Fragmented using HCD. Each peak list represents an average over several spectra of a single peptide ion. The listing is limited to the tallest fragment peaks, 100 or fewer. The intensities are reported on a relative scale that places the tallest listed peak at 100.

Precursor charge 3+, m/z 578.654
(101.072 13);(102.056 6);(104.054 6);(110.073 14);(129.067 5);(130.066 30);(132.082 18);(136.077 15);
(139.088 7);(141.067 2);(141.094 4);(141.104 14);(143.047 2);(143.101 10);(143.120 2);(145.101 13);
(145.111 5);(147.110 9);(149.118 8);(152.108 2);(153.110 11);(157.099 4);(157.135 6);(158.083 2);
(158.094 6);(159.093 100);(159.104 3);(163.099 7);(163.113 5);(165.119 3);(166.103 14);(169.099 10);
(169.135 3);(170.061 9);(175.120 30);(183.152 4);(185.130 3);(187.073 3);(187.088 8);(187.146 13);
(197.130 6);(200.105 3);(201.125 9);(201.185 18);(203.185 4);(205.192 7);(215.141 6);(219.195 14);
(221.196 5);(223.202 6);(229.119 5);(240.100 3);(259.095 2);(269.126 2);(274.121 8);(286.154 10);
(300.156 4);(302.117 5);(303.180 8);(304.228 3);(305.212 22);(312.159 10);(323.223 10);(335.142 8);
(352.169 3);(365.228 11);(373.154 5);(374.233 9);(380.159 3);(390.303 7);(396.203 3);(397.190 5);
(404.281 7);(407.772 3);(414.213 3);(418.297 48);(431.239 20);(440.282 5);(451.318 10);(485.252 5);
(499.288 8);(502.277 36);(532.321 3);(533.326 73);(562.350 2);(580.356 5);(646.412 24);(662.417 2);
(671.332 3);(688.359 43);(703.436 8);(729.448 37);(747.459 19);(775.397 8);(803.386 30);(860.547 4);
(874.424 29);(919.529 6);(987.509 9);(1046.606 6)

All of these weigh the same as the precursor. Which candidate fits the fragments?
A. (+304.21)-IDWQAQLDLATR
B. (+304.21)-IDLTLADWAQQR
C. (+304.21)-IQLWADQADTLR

Answer: B
For the b and y ions, the match counts are 3 for A, 14 for B and 2 for C.

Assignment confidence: 99%
Peak annotations:
mz,ion
159.093,imm. W
533.326,b2
418.297,b1
688.359,y5
729.448,b4-H2O
502.277,y4
803.386,y6
175.120,y1
874.424,y7
646.412,b3
305.212,cleaved tag
431.239,y3
747.459,b4
187.146,int. LT-CO
101.072,imm. Q
286.154,y2-NH3
201.125,int. DL-CO
987.509,y8
274.121,int. DW-CO
303.180,y2
390.303,a1
215.141,int. LT
158.094,y1-NH3
157.135,int. LA-CO
197.130,int. LT-H2O
1046.606,b7
485.252,y4-NH3
302.117,int. DW
373.154,int. ADW
229.119,int. DL
860.547,b5
300.156,int. LAD
414.213,y3-NH3
200.105,int. AQ
185.130,int. LA
671.332,y5-NH3
187.073,int. AD